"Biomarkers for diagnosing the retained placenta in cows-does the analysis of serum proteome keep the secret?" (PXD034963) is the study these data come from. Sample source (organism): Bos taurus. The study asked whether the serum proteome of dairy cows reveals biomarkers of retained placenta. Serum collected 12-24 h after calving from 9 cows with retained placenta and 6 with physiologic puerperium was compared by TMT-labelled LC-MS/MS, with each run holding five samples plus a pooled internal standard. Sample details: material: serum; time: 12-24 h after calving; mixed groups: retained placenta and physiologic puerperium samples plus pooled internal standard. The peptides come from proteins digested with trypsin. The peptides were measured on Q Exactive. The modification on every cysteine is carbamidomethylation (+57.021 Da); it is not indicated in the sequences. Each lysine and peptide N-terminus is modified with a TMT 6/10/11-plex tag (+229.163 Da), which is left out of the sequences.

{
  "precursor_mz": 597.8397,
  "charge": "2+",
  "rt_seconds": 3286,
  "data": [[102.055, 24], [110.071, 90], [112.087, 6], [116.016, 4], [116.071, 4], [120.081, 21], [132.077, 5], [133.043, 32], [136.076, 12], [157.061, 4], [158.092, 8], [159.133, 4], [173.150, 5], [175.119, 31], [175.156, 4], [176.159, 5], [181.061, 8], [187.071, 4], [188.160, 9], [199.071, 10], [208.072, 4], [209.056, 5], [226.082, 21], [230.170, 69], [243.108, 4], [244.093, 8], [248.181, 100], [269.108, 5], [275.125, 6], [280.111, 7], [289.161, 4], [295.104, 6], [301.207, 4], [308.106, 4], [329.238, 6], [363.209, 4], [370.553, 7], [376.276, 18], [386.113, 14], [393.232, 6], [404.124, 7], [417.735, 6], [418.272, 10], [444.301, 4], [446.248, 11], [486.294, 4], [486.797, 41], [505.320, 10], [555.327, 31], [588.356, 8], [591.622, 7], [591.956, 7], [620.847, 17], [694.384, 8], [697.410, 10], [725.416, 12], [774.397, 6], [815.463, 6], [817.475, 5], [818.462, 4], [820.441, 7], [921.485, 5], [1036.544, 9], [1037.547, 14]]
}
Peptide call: YLQGETVR, 90%
Mods: only the fixed ones; Calculated monoisotopic mass: 1193.6607 Da; Mass error: +3.4 ppm; Intensity explained: 20%; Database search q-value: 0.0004; Precursor neutral mass: 1193.665 Da; Order taken from the database: L2-E5
Fragment matches: 102.055 -> immonium E | 112.087 -> immonium R-17 | 136.076 -> immonium Y | 158.092 -> y1-17 | 175.119 -> y1 | 230.170 -> tag ion | 393.232 -> b1 | 820.441 -> b5 | 921.485 -> b6